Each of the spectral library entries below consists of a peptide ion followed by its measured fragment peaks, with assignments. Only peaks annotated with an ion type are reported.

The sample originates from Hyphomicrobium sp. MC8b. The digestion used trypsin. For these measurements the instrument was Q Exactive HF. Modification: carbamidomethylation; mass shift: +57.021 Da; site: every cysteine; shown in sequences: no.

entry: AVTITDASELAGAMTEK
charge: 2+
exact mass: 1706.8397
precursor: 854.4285
M/Z	Relative intensity	label
129.102	222	y1-H2O
130.087	78	y1-NH3
143.118	658	a2
147.113	197	y1
171.113	737	b2
187.144	831	int TI-CO
197.128	55	int TI-H2O
215.139	353	int TI
217.082	143	int TD
254.150	999	b3-H2O
258.145	95	y2-H2O
272.160	738	b3
276.156	110	y2
288.118	130	int TDA
298.176	102	int TIT-H2O
312.155	55	int ITD-H2O
316.186	123	int TIT
330.169	56	int ITD
367.235	210	b4-H2O
377.202	337	y3
490.234	64	y4-H2O
508.243	444	y4
579.275	184	y5
636.303	701	y6
707.339	506	y7
820.426	339	y8
949.461	132	y9
1036.497	477	y10
1107.536	382	y11
1222.563	337	y12
1323.613	620	y13
Confidence: 99%

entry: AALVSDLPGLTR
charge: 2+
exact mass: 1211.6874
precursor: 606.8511
M/Z	Relative intensity	label
86.097	999	imm L/I
115.087	103	a2
143.081	198	b2
143.117	25	int GL-CO
155.081	28	int PG
171.111	26	int GL
175.119	140	y1
185.165	203	int LV-CO
187.106	29	int VS
211.143	174	int LP
213.159	83	int LV
256.165	514	b3
259.142	21	y2-NH3
268.166	52	int LPG
302.133	26	int VSD
327.239	34	a4
355.236	24	b4
369.213	24	int PGLT
526.299	87	y5-NH3
543.325	468	y5
638.398	32	y6-H2O
639.374	20	y6-NH3
656.408	670	y6
771.434	153	y7
858.468	597	y8
957.533	295	y9
1070.627	24	y10
Confidence: 99%

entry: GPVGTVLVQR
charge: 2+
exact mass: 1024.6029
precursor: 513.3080
M/Z	Relative intensity	label
72.081	248	imm V
86.097	333	imm L/I
127.087	770	a2
155.081	999	b2
158.092	71	y1-NH3
175.119	291	y1
226.154	73	a3
254.149	60	b3
286.151	96	y2-NH3
303.177	71	y2
371.227	87	int GTVL
515.326	163	y4
614.395	137	y5
715.440	122	y6
754.454	88	y7-H2O
772.466	632	y7
871.534	170	y8
Confidence: 99%